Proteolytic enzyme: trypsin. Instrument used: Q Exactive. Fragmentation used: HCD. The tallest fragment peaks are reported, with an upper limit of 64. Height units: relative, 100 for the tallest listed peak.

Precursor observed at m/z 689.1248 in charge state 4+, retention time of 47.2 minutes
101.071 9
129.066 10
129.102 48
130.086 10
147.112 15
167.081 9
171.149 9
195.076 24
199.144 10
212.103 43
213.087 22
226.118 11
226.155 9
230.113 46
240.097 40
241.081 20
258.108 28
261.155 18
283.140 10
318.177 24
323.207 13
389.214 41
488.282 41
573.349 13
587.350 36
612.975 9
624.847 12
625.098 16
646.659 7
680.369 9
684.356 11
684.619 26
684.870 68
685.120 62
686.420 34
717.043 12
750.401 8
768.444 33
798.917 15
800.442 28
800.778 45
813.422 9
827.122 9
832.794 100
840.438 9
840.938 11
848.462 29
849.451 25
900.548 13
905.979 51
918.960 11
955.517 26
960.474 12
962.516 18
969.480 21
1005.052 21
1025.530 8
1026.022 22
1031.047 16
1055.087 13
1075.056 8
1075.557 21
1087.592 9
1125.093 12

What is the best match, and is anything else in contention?
- QEPPKIHLDC[Carbamidomethyl]PGRIPDTIVVVAGNK, secure, 99%

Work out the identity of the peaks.
832.794 y23^3, 684.870 parent-NH3^4, 685.120 parent-NH3^4 M+1, 905.979 y17^2, 129.102 y1-H2O, 230.113 a2, 800.778 y22^3 M+1, 488.282 y5, 389.214 y4, 240.097 b2-H2O, 587.350 y6, 686.420 y7, 768.444 y15^2, 848.462 y16^2, 258.108 b2, 800.442 y22^3, 684.619 parent-H2O^4, 318.177 y3, 1026.022 b18-NH3^2, 213.087 internal-PD, 1075.557 b19-NH3^2, 969.480 b17-NH3^2, 241.081 b2-NH3, 962.516 y18^2, 261.155 y2, 625.098 y23^4 M+1, 1031.047 y19^2, 147.112 y1, 323.207 internal-PPK, 900.548 y9, 573.349 internal-PPKIH, 1125.093 b20-NH3^2, 624.847 y23^4, 918.960 b16-NH3^2, 129.066 internal-AG, 199.144 internal-VV, 130.086 y1-NH3, 1087.592 y20^2, 171.149 internal-VV-CO, 813.422 b7-NH3, 226.155 internal-PK, 101.071 a1, 1075.056 b19-H2O^2, 1025.530 b18-H2O^2